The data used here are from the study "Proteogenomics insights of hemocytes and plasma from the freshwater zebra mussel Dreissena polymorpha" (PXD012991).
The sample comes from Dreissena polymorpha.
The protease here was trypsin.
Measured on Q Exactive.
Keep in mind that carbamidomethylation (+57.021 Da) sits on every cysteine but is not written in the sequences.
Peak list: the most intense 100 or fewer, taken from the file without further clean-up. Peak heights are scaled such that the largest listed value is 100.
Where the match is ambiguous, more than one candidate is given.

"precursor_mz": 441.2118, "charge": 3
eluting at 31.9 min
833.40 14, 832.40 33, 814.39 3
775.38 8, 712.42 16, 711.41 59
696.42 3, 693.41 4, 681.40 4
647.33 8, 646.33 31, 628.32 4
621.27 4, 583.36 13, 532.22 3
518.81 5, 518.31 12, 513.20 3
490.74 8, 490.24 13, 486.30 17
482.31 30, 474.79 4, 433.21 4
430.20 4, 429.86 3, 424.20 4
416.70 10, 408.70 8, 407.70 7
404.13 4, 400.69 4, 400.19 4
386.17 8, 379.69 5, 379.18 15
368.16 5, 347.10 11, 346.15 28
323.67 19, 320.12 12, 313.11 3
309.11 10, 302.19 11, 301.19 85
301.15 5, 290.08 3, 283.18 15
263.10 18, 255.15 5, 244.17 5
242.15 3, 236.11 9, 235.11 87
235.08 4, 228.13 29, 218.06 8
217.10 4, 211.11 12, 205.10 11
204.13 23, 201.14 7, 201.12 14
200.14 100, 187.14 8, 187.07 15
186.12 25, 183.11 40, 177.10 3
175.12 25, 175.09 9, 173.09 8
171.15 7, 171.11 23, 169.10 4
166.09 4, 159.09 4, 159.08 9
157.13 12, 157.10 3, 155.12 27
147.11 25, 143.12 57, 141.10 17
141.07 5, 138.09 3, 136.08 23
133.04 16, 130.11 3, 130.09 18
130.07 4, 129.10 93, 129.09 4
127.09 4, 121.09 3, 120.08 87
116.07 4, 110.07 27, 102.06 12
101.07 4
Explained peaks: 147.11 is y1 +K | 204.13 is y2 +G | 301.19 is y3 +P | 486.30 is y5 +GK | 646.33 is y6 +C | 323.67 is y6 2+ | 775.38 is y7 +E | 832.40 is y8 +G | 416.70 is y8 2+ | 228.13 is b2 +NL | 129.10 is y1-H2O | 130.09 is y1-NH3 | 186.12 is y2-H2O | 283.18 is y3-H2O | 379.18 is y7-H2O 2+ | 814.39 is y8-H2O | 407.70 is y8-H2O 2+ | 211.11 is b2-NH3 | 200.14 is a2 | 320.12 is int(DFG) | 346.15 is int(CGK) | 347.10 is int(GEC) | 404.13 is int(GECG) | 433.21 is int(LDFG) | 102.06 is Imm-E | 120.08 is Imm-F | 133.04 is Imm-C(cam) | 121.09 is Imm-F iso1 | 130.11 is y1-H2O iso1 | 201.14 is a2 iso1 | 302.19 is y3 iso1 | 379.69 is y7-H2O 2+ iso1 | 647.33 is y6 iso1 | 833.40 is y8 iso1
Possible identities:
* NLDFGECGKPGK (85%)
* NIDFGECGKPGK (15%)
Modifications: only the fixed ones
Chemical formula: C56H88N16O19S
Bonds covered: 8 of 11